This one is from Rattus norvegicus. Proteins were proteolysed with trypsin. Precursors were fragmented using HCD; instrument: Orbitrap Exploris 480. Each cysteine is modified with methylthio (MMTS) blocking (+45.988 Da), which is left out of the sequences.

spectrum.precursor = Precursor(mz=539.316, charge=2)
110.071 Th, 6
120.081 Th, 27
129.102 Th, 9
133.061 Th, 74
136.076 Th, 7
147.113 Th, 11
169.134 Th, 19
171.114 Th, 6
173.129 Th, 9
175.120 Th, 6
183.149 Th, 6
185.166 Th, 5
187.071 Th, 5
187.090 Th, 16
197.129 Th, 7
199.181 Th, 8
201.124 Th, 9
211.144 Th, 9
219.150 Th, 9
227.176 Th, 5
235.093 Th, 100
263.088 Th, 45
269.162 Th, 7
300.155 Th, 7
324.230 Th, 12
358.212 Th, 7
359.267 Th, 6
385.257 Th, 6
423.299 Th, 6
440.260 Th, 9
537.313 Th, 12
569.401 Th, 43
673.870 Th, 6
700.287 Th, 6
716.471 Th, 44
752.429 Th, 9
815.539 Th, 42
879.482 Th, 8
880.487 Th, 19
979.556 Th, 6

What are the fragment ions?
- 147.11: y1 +K
- 359.27: y3 +IV
- 569.40: y5 +PL
- 716.47: y6 +F
- 815.54: y7 +V
- 263.09: b2 +CL
- 129.10: y1-H2O
- 235.09: a2
- 183.15: PL-CO internal
- 199.18: LI-CO internal
- 211.14: PL internal
- 227.18: LI internal
- 324.23: PLI internal
- 358.21: FPL internal
- 423.30: PLIV internal
- 120.08: imm(F)

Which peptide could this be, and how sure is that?
CLVFPLIVK (confidence 99%)

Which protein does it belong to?
OXA1L, mitochondrial inner membrane protein (Oxa1l, D3ZRH1), residues 214 to 222.